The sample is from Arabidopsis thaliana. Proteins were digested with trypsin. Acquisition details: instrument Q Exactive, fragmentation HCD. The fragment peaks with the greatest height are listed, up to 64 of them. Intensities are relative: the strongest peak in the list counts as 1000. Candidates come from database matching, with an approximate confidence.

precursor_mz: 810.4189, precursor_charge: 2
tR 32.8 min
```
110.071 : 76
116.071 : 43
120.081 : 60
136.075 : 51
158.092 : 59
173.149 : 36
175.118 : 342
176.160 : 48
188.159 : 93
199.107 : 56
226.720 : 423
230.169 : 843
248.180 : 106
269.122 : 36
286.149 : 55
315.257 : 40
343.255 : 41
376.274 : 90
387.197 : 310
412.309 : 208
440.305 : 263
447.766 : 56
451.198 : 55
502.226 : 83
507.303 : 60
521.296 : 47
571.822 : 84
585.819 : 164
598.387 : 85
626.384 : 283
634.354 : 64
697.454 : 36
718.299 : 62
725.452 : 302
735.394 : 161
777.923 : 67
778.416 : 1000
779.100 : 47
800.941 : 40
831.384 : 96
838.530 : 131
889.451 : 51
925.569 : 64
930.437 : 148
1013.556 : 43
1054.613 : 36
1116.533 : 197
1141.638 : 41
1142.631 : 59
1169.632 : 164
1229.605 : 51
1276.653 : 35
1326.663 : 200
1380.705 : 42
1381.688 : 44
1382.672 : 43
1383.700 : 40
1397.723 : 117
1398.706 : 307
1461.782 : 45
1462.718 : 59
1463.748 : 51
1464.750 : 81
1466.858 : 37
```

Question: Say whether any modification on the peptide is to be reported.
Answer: Yes, it has a TMT 6/10/11-plex tag on the N-terminus and oxidation on M9.

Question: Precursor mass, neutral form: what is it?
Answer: The calculation (m/z − 1.00728) × 2 returns 1618.823 Da.

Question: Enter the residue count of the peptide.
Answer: 11 residues long.

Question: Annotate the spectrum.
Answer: 158.092 (y(1)-NH3+); 175.118 (y(1)+); 230.169 (intact tag); 286.149 (y(2)-H2O+); 387.197 (y(3)-CH4SO+); 412.309 (a(2)+); 440.305 (b(2)+); 451.198 (y(3)+); 502.226 (y(4)-CH4SO+); 598.387 (a(3)+); 626.384 (b(3)+); 697.454 (a(4)+); 718.299 (y(6)-CH4SO+); 725.452 (b(4)+); 778.416 (prec-CH4SO++); 831.384 (y(7)-CH4SO+); 838.530 (b(5)+); 925.569 (b(6)+); 930.437 (y(8)-CH4SO+); 1054.613 (b(7)+); 1116.533 (y(9)-CH4SO+); 1141.638 (a(8)+); 1169.632 (b(8)+); 1229.605 (y(10)-CH4SO+)

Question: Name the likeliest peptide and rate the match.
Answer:
* (+229.16)-PIWVISEDM(+15.99)ER 99%

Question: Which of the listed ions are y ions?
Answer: y1 and y3.

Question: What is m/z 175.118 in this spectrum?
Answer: m/z 175.118 is labelled y(1)+, which refers to the last residue (R), charge 1+.